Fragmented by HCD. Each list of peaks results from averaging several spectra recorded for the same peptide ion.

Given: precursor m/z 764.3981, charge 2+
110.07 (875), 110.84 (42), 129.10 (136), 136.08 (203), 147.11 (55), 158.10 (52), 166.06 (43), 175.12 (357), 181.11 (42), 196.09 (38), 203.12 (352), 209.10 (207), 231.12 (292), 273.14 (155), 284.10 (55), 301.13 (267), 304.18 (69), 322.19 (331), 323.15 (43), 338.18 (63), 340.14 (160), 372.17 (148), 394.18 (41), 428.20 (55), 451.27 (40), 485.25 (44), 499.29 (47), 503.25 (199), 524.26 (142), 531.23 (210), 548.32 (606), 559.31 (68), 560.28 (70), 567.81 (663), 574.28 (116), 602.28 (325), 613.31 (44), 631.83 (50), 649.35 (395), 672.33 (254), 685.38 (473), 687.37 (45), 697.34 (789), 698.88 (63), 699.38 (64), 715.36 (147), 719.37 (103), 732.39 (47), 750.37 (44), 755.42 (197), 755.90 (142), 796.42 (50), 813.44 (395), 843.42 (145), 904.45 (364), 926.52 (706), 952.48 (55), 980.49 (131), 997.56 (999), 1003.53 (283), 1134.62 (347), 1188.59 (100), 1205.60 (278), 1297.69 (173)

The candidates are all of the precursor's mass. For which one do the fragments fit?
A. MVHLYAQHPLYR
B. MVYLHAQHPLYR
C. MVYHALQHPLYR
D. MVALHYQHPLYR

Choose C, MVYHALQHPLYR. The b and y ions that match come to 14 for A, 16 for B, 19 for C and 13 for D.

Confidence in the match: very high, 99%
Interpreted peaks:
y1 175.12
y2 338.18
y3 451.27
y4 548.32
y5 685.38
y6 813.44
y7 926.52
y8 997.56
y8++ 499.29
y9 1134.62
y9++ 567.81
y10 1297.69
y10++ 649.35
y11++ 698.88
b2 231.12
b3 394.18
b5 602.28
b6 715.36
b7 843.42
y6-NH3 796.42
y9-NH3++ 559.31
a2 203.12
a5 574.28
a6 687.37
internal-HA-CO 181.11
internal-HA 209.10
internal-YH-CO 273.14
internal-YH 301.13
internal-HAL 322.19
internal-YHA 372.17
internal-YHAL 485.25
immonium H 110.07
immonium Y 136.08
y11++ 13C 699.38